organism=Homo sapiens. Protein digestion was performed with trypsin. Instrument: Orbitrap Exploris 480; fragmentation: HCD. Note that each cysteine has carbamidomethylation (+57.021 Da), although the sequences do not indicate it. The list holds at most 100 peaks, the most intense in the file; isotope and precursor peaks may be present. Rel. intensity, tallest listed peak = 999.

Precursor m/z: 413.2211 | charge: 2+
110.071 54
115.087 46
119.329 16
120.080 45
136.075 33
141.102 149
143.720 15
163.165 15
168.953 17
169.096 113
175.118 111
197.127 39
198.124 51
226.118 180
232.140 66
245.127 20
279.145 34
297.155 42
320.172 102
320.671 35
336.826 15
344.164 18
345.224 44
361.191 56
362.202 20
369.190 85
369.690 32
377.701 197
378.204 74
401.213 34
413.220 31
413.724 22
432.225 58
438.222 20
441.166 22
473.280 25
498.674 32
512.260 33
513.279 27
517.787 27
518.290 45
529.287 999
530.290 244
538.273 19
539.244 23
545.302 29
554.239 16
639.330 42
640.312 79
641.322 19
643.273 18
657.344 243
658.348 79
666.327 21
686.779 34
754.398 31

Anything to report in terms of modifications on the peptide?
No.

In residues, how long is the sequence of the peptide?
7 residues.

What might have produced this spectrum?
APQPAWR (near certain, 99%)

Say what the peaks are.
{"529.287": "y4", "530.290": "y4 isotope", "657.344": "y5", "377.701": "y6²⁺", "226.118": "int(PQ)", "141.102": "a2", "169.096": "b2", "175.118": "y1", "369.190": "y6-NH3²⁺", "658.348": "y5 isotope", "640.312": "y5-NH3", "378.204": "y6²⁺ isotope", "198.124": "int(PQ-CO)", "297.155": "b3", "279.145": "b3-H2O", "512.260": "y4-NH3", "369.690": "y6-NH3²⁺ isotope", "754.398": "y6", "413.220": "p²⁺", "413.724": "p²⁺ isotope"}